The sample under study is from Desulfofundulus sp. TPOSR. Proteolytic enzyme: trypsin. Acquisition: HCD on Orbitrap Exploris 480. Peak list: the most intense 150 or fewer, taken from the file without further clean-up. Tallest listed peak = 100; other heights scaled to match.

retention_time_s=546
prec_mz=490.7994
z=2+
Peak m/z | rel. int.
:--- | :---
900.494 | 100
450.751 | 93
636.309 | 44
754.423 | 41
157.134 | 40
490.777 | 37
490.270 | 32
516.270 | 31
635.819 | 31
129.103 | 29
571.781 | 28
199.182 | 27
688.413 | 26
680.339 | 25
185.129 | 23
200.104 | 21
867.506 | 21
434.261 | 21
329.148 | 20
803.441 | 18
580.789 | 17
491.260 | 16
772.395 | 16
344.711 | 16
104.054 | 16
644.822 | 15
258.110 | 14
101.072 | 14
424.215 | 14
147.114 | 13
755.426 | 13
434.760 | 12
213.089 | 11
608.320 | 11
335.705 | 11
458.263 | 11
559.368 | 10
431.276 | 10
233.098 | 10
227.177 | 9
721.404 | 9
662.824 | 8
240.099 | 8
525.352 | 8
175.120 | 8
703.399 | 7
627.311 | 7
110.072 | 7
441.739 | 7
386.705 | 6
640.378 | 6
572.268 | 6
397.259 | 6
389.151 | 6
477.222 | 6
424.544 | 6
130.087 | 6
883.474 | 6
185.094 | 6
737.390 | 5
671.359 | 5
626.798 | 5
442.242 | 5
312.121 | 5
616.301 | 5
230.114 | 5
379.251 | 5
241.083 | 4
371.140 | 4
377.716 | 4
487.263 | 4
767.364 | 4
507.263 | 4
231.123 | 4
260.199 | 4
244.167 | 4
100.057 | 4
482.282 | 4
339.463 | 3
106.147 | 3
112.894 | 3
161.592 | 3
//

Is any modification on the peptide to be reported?
Negative.

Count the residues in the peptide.
8 residues.

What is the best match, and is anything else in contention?
ILNDKHLK
Conf.: near certain

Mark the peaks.
147.11 y1, 260.20 y2, 397.26 y3, 525.35 y4, 640.38 y5, 754.42 y6, 377.72 y6^2, 867.51 y7, 434.26 y7^2, 227.18 b2, 721.40 b6, 129.10 y1-18, 130.09 y1-17, 737.39 y6-17, 703.40 b6-18, 199.18 a2, 482.28 parent-17^2, 110.07 imm. H, 434.76 y7^2 13C, 755.43 y6 13C

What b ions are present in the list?
b2 and b6.

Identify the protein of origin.
CHASE4 domain-containing protein (GFC01_12345, A0A6N7IU35, Desulfofundulus thermobenzoicus), residues 178 to 185; it is shared, with other genes numbering 1.